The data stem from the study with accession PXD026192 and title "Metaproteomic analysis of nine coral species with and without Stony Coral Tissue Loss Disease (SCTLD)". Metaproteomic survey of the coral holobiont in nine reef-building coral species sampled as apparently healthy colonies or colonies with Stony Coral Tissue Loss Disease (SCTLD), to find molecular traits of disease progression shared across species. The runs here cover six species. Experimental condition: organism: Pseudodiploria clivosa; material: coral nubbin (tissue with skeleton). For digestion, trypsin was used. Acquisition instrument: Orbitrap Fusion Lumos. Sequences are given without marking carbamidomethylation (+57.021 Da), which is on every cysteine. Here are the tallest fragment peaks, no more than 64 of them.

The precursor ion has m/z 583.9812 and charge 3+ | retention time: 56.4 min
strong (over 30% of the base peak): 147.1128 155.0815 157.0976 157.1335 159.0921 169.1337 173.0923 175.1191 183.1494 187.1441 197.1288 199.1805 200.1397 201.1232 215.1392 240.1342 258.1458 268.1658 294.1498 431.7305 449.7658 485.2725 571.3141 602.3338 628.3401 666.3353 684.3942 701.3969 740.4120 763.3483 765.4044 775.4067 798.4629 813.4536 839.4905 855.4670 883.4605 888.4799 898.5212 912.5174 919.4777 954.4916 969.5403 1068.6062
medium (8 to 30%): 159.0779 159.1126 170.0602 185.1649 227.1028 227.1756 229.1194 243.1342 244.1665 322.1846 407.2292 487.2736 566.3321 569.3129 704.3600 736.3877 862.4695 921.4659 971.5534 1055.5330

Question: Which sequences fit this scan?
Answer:
- IAKEEIFGPVMQIM[Oxidation]K | near certain

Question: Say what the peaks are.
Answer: 147.1128 (y1 +K), 294.1498 (y2 +M[Oxidation]), 407.2292 (y3 +I), 666.3353 (y5 +MQ), 765.4044 (y6 +V), 862.4695 (y7 +P), 431.7305 (y7(2+)), 919.4777 (y8 +G), 571.3141 (b5), 684.3942 (b6 +I), 888.4799 (b8 +FG), 602.3338 (y5-64), 798.4629 (y7-64), 813.4536 (b7-18), 157.1335 (a2), 569.3129 (int PVMQI)

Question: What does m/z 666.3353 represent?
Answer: The peak at m/z 666.3353 is assigned to y5, which represents the last 5 residues (MQIMK), charge 1+.